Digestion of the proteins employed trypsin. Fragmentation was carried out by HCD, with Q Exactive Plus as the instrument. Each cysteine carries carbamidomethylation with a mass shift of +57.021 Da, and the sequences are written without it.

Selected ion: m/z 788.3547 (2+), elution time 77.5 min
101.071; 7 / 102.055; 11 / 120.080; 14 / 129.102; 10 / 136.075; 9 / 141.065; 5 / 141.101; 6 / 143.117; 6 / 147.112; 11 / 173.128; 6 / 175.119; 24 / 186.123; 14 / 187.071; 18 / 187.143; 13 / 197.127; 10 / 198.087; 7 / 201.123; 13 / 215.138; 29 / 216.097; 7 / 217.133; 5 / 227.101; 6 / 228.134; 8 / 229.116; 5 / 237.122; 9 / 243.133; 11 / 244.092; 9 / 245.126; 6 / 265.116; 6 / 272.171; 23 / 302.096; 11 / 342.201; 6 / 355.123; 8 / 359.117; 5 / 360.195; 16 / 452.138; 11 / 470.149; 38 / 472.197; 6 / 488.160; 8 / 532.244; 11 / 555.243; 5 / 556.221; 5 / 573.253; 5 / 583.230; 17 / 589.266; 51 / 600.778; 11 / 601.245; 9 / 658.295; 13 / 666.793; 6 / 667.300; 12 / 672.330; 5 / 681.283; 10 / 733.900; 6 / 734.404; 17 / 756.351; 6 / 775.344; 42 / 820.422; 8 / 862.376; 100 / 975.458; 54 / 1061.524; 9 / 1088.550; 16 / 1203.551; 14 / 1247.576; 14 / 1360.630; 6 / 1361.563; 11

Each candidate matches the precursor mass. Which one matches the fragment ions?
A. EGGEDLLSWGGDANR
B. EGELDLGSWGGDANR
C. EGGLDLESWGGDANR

It is A, EGGEDLLSWGGDANR. Match counts for b and y ions: 12 for A, 7 for B and 9 for C.

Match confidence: confident
Peaks accounted for: 102.055 [a1], 173.128 [internal LS-CO], 175.119 [y1], 187.071 [b2], 201.123 [internal LS], 216.097 [a3], 229.116 [internal DL], 244.092 [b3], 302.096 [internal GED], 342.201 [internal DLL], 355.123 [b4-H2O], 359.117 [internal GGED], 360.195 [y3], 470.149 [b5-H2O], 488.160 [b5], 532.244 [y5], 573.253 [a6], 583.230 [b6-H2O], 589.266 [y6], 601.245 [b6], 658.295 [y12-NH3^2], 775.344 [y7], 862.376 [y8], 975.458 [y9], 1088.550 [y10]